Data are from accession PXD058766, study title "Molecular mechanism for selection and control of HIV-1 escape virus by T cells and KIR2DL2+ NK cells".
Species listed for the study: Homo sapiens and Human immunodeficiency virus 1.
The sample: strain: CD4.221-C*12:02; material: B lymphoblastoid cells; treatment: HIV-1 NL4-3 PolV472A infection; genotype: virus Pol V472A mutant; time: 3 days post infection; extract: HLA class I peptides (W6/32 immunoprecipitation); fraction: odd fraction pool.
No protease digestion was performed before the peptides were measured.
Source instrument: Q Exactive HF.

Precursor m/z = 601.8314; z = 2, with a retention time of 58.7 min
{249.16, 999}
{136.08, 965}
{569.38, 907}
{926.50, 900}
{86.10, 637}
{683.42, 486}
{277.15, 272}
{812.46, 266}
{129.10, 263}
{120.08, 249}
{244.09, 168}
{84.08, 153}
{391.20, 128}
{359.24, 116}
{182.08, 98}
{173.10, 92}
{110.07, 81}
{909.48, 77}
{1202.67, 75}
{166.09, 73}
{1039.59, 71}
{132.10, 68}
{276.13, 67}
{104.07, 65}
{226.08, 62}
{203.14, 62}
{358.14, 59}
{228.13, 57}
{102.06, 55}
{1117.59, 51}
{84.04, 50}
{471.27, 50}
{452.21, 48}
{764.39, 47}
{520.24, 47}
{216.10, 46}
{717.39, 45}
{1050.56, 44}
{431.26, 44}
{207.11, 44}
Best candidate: YLNENPLRAL
Confidence in the match: very strong
Modifications: none
Mass error: +2.3 ppm
Intensity explained: 80%
Neutral mass: 1201.648 Da
Peak assignments: {"immonium E-H2O": 84.04, "immonium L/I": 86.10, "immonium E": 102.06, "y1": 132.10, "immonium Y": 136.08, "y2": 203.14, "int(NE-CO)": 216.10, "int(NE-H2O)": 226.08, "int(LN)": 228.13, "int(NE)": 244.09, "a2": 249.16, "b2": 277.15, "int(NEN)": 358.14, "y3": 359.24, "b3": 391.20, "b4": 520.24, "y5": 569.38, "y6": 683.42, "y7": 812.46, "y8-NH3": 909.48, "y8": 926.50, "y9": 1039.59}